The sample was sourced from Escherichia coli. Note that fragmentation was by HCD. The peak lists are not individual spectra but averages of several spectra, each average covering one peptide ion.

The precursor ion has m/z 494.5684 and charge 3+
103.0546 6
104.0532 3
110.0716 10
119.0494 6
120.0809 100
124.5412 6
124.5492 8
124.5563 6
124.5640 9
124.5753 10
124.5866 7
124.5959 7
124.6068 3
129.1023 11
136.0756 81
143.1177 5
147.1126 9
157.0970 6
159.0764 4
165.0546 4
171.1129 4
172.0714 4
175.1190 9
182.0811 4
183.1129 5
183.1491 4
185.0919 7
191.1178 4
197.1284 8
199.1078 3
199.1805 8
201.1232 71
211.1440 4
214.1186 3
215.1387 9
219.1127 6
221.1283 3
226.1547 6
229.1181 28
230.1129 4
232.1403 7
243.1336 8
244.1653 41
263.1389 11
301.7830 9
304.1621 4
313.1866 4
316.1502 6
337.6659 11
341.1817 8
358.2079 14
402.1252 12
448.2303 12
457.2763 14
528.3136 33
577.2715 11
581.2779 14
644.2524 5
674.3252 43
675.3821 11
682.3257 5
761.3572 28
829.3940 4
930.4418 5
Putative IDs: {"LENGDDYFAVNPK": "almost certain, 99%"}
Theoretical neutral mass: 1480.6834 Da | Intensity explained: 48% | Bonds covered: 8 of 12 | Protein match: Glutathione S-transferase GstA (gstA, P0A9D2) | Residues: 37-49 | Species: Escherichia coli
Interpreted peaks:
103.0546 6 ?
104.0532 3 ?
110.0716 10 ?
119.0494 6 ?
120.0809 100 imm. F
124.5412 6 ?
124.5492 8 ?
124.5563 6 ?
124.5640 9 ?
124.5753 10 ?
124.5866 7 ?
124.5959 7 ?
124.6068 3 ?
129.1023 11 y1-H2O
136.0756 81 imm. Y
143.1177 5 AV-CO internal
147.1126 9 y1
157.0970 6 ?
159.0764 4 ?
165.0546 4 ?
171.1129 4 AV internal
172.0714 4 NG internal
175.1190 9 ?
182.0811 4 ?
183.1129 5 ?
183.1491 4 ?
185.0919 7 ?
191.1178 4 FA-CO internal
197.1284 8 ?
199.1078 3 ?
199.1805 8 ?
201.1232 71 ?
211.1440 4 ?
214.1186 3 VN internal
215.1387 9 a2
219.1127 6 FA internal
221.1283 3 ?
226.1547 6 y2-H2O
229.1181 28 ?
230.1129 4 ?
232.1403 7 ?
243.1336 8 b2
244.1653 41 y2
263.1389 11 ?
301.7830 9 ?
304.1621 4 ?
313.1866 4 ?
316.1502 6 ?
337.6659 11 ?
341.1817 8 y3-NH3
358.2079 14 y3
402.1252 12 NGDD internal
448.2303 12 ?
457.2763 14 y4
528.3136 33 y5
577.2715 11 ?
581.2779 14 ?
644.2524 5 b6
674.3252 43 ?
675.3821 11 y6
682.3257 5 ?
761.3572 28 ?
829.3940 4 ?
930.4418 5 ?